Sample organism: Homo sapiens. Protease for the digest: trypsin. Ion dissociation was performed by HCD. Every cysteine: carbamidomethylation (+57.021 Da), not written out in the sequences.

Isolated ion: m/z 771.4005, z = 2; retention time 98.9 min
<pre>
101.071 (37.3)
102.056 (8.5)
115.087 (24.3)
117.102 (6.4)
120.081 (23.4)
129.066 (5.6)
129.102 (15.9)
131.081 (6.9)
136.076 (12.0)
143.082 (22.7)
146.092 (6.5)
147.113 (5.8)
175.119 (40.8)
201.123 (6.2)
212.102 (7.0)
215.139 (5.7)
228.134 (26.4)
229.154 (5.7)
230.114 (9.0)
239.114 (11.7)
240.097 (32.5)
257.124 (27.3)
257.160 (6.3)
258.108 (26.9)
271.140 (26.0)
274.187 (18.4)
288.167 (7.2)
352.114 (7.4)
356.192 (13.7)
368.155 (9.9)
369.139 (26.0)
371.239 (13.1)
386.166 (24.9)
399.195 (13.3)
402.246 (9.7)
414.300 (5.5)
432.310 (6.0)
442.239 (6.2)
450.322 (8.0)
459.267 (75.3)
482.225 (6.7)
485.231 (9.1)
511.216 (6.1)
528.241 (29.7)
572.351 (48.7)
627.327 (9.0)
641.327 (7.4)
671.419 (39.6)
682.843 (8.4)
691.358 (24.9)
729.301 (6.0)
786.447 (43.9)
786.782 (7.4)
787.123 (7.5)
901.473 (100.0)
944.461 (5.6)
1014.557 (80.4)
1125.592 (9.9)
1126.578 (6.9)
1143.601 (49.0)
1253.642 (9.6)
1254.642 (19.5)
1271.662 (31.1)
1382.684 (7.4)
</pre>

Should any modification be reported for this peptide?
Yes. Present: carbamylation on the N-terminus.

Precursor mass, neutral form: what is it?
1540.786 Da, which is the difference m/z − 1.00728 multiplied by 2.

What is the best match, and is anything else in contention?
1. (+43.01)-VQQEIDDVIGQVR: firm, 99%

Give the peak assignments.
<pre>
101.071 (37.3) [Imm-Q]
102.056 (8.5) [Imm-E]
115.087 (24.3) [a1]
117.102 (6.4) [?]
120.081 (23.4) [?]
129.066 (5.6) [?]
129.102 (15.9) [?]
131.081 (6.9) [?]
136.076 (12.0) [?]
143.082 (22.7) [b1]
146.092 (6.5) [?]
147.113 (5.8) [?]
175.119 (40.8) [y1]
201.123 (6.2) [?]
212.102 (7.0) [?]
215.139 (5.7) [?]
228.134 (26.4) [internal QV]
229.154 (5.7) [?]
230.114 (9.0) [internal QE-CO]
239.114 (11.7) [?]
240.097 (32.5) [internal QE-H2O]
257.124 (27.3) [internal QQ]
257.160 (6.3) [y2-NH3]
258.108 (26.9) [internal QE]
271.140 (26.0) [b2]
274.187 (18.4) [y2]
288.167 (7.2) [?]
352.114 (7.4) [?]
356.192 (13.7) [?]
368.155 (9.9) [internal QQE-H2O]
369.139 (26.0) [?]
371.239 (13.1) [?]
386.166 (24.9) [internal QQE]
399.195 (13.3) [b3]
402.246 (9.7) [y3]
414.300 (5.5) [?]
432.310 (6.0) [?]
442.239 (6.2) [y4-NH3]
450.322 (8.0) [?]
459.267 (75.3) [y4]
482.225 (6.7) [?]
485.231 (9.1) [?]
511.216 (6.1) [b4-NH3]
528.241 (29.7) [b4]
572.351 (48.7) [y5]
627.327 (9.0) [y11-H2O²⁺]
641.327 (7.4) [b5]
671.419 (39.6) [y6]
682.843 (8.4) [?]
691.358 (24.9) [y12-H2O²⁺]
729.301 (6.0) [?]
786.447 (43.9) [y7]
786.782 (7.4) [?]
787.123 (7.5) [?]
901.473 (100.0) [y8]
944.461 (5.6) [?]
1014.557 (80.4) [y9]
1125.592 (9.9) [y10-H2O]
1126.578 (6.9) [y10-NH3]
1143.601 (49.0) [y10]
1253.642 (9.6) [y11-H2O]
1254.642 (19.5) [y11-NH3]
1271.662 (31.1) [y11]
1382.684 (7.4) [y12-NH3]
</pre>

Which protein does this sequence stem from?
Cytochrome P450 2D6 (CYP2D6, P10635), residues 331 to 343 (other genes whose proteins hold it: 1).

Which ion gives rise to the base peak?
m/z 901.473 represents y8, namely the last 8 residues (DDVIGQVR), charge 1+.

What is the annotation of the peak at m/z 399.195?
m/z 399.195 is due to b3, that is, the first 3 residues (VQQ), charge 1+.

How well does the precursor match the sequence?
The calculated m/z equals 771.3995; accordingly, the error equals +1.2 ppm.